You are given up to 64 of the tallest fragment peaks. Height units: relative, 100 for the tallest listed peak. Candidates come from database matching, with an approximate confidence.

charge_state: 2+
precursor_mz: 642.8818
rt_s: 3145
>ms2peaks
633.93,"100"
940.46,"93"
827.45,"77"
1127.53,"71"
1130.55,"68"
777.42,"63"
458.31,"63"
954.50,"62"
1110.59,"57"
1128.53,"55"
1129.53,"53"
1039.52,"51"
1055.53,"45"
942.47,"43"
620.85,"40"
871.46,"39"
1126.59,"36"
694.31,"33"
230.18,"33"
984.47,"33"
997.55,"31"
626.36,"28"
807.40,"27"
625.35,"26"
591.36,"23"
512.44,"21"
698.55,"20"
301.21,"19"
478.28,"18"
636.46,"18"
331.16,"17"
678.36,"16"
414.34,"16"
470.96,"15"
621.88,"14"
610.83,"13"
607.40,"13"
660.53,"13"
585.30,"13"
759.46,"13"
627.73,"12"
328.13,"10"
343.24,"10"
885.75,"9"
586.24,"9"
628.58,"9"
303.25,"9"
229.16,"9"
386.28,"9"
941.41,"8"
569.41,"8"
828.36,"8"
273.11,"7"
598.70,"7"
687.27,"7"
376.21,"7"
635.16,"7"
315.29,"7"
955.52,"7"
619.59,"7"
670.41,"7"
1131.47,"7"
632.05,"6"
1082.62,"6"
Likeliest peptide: [TMT6plex]-TFLSVYVAR
How sure: 99%
Mods: a TMT 6/10/11-plex tag on the N-terminus; Precursor mass error: +3.9 ppm; Bond coverage: 8 of 8; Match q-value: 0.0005; Protein's organism: Mus musculus; Precursor neutral mass: 1283.749 Da; Residues whose order the peaks leave open: none
Peak annotations: y5 at 607.40 | y6 at 694.31 | y7 at 807.40 | y8 at 954.50 | b1 at 331.16 | b2 at 478.28 | b3 at 591.36 | b4 at 678.36 | b5 at 777.42 | b6 at 940.46 | b7 at 1039.52 | b8 at 1110.59 | y2-NH3 at 229.16 | y3-NH3 at 328.13 | b5-H2O at 759.46 | a1 at 303.25 | a8 at 1082.62 | p-H2O++ at 633.93 | b6 M+1 at 941.41 | y8 M+1 at 955.52

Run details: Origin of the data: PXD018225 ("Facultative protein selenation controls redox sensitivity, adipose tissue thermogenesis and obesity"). The sample derives from Mus musculus. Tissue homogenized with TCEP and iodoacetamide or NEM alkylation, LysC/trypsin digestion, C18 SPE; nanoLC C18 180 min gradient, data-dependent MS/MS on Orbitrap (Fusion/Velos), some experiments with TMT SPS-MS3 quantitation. Digestion was done with trypsin. Fragmentation: CID; instrument: LTQ Orbitrap Velos. Fragment masses are of low resolution, good to about 0.5 m/z.